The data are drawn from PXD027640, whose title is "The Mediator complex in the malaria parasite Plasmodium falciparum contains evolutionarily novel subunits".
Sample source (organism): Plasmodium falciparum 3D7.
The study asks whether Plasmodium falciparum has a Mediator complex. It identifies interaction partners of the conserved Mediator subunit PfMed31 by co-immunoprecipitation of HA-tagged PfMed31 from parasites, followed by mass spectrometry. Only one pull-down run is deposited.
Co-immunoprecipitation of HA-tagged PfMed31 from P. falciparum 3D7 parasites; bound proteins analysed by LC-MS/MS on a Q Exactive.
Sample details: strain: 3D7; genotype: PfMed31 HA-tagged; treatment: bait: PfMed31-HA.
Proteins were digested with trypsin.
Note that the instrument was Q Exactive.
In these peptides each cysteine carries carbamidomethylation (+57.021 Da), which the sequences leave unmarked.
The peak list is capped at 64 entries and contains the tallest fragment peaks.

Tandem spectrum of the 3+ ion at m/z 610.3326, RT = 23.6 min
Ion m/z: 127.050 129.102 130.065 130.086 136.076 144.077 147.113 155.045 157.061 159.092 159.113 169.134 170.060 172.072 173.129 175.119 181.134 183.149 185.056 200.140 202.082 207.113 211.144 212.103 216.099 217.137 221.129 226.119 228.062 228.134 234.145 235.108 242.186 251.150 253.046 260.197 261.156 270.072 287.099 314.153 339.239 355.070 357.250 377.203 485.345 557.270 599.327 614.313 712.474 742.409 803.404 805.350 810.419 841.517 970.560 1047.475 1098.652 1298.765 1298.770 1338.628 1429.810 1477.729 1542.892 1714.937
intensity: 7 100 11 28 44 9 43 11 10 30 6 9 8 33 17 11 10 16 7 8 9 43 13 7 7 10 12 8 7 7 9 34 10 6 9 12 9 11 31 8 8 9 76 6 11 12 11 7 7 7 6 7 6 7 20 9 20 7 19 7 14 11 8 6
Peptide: NGDLMSLKEENLKPLK, 0.99
Modified residues: none; Chemical formula: C79H137N21O26S; Precursor error: -0.3 ppm; Cleavages seen: 13 of 15; Organism: Plasmodium falciparum; Precursor neutral mass: 1827.976 Da
Assignments: 129.102 (y1-H2O) | 357.250 (y3) | 147.113 (y1) | 172.072 (b2) | 287.099 (b3) | 130.086 (y1-NH3) | 1098.652 (y9) | 970.560 (y8) | 1298.770 (y11) | 1429.810 (y12) | 260.197 (y2) | 155.045 (b2-NH3) | 485.345 (y4) | 270.072 (b3-NH3) | 242.186 (y2-H2O) | 144.077 (a2) | 1542.892 (y13) | 339.239 (y3-H2O) | 712.474 (y6) | 841.517 (y7) | 1714.937 (y15)